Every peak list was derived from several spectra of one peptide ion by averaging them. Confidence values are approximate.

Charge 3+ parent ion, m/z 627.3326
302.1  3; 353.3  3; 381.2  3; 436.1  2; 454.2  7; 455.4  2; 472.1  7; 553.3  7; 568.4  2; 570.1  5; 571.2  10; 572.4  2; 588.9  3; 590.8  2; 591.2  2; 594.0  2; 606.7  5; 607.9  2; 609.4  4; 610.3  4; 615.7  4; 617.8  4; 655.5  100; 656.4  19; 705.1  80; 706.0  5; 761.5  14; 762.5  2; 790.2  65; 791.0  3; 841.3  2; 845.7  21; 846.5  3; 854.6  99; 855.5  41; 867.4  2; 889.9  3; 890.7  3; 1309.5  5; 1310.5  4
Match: TAEGLVPEEIHEIMALK [very high, 99%]
Theoretical neutral mass: 1878.9761 Da; Explained intensity: 80%; Bond coverage: 10 of 16; Taxon: Schizosaccharomyces pombe
Assigned peaks:
y7+: 841.3
y10++: 606.7
y11+: 1309.5
y11++: 655.5
y12++: 705.1
y13++: 761.5
y14++: 790.2
y15++: 854.6
y15+++: 570.1
y16++: 889.9
b3+: 302.1
b5+: 472.1
b6+: 571.2
b11++: 588.9
b16++: 867.4
b5-H2O+: 454.2
b6-H2O+: 553.3
y15-H2O++ or y15-NH3++: 845.7
b5-H2O+ iso1: 455.4
y11+ iso1: 1310.5

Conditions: The sample derives from Schizosaccharomyces pombe. Fragmented by CID. Expect fragment mass errors of up to 0.5 m/z.